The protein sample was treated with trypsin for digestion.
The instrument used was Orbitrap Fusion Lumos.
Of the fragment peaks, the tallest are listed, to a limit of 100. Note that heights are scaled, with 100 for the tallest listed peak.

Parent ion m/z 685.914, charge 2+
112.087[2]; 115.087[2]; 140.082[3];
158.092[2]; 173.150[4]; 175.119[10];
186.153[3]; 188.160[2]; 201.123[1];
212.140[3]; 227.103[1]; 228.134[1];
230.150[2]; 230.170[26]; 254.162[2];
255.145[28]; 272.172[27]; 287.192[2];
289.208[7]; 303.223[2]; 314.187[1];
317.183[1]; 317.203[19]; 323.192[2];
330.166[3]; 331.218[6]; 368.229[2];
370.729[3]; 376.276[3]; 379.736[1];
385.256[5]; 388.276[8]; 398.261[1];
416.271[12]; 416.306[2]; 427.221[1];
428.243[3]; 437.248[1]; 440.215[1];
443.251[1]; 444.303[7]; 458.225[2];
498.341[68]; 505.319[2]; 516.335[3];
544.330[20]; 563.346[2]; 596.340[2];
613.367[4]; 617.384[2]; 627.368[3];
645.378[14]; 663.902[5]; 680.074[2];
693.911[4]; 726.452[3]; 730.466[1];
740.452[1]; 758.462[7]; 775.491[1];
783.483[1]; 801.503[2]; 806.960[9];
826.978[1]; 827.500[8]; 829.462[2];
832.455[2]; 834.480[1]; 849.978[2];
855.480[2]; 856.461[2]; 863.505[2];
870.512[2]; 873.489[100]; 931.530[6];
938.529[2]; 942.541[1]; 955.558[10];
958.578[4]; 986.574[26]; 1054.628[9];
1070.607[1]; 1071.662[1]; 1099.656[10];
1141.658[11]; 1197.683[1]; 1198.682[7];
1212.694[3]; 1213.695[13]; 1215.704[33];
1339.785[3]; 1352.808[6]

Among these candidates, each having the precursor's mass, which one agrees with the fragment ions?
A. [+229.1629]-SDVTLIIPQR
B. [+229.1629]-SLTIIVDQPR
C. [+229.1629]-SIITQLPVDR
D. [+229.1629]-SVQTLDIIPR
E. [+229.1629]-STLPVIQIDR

It is D, [+229.1629]-SVQTLDIIPR. b and y ions that find a matching peak: 3 for A, 5 for B, 3 for C, 17 for D and 3 for E.

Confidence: very high
Peak assignments: imm R-NH3 112.087; y1-NH3 158.092; y1 175.119; int VQ 228.134; tag ion 230.170; y2-H2O 254.162; y2-NH3 255.145; y2 272.172; a1 289.208; b1 317.203; int TLD 330.166; y3-NH3 368.229; y3 385.256; a2 388.276; b2-H2O 398.261; b2 416.271; int TLDI 443.251; int QTLD 458.225; y4 498.341; a3 516.335; b3 544.330; y5-NH3 596.340; y5 613.367; a4 617.384; b4-H2O 627.368; b4 645.378; y6 726.452; a5 730.466; b5-H2O 740.452; b5 758.462; y7 827.500; b6-H2O 855.480; b6-NH3 856.461; b6 873.489; y8-NH3 938.529; y8 955.558; a7 958.578; b7 986.574; y9 1054.628; a8 1071.662; b8 1099.656